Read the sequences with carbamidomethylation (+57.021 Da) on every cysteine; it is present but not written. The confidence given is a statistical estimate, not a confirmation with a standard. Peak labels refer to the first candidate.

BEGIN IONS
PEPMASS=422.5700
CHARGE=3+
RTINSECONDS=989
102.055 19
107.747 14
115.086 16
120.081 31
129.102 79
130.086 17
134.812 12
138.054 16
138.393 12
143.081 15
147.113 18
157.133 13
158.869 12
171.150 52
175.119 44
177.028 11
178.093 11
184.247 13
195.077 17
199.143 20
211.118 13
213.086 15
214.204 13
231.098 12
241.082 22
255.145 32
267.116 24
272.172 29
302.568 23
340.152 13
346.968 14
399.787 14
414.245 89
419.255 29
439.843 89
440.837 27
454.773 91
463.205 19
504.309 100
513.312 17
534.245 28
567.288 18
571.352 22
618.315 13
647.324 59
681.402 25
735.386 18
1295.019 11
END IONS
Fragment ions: 175.119 (y1 +R), 272.172 (y2 +P), 414.245 (y4 +AA), 513.312 (y5 +V), 681.402 (y7 +PA), 419.255 (y8++ +R), 454.773 (y9++ +A), 504.309 (y10++ +V), 255.145 (y2-NH3), 241.082 (b2-H2O), 340.152 (b3-H2O), 567.288 (b5-H2O), 102.055 (a1), 231.098 (a2), 115.086 (AA-CO internal), 143.081 (AA internal)
Suggested sequence: EEVARPAVAAPR (almost certain)
PTMs: none
Intensity explained: 43%
Bonds covered: 8 of 11
Protein match: Eukaryotic translation initiation factor 3 subunit C (NIP1, A0A1L9UYV2)
Position in protein: 200-211
Protein's organism: Aspergillus brasiliensis
Measured neutral mass: 1264.688 Da

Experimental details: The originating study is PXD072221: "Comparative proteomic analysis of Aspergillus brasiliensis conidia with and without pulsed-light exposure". Source organism: Aspergillus brasiliensis CBS 101740. Sample details: strain: CBS 101740; material: conidia; treatment: untreated control; dose: 0 J/cm2. The protease used was trypsin. Acquisition was done on Q Exactive HF.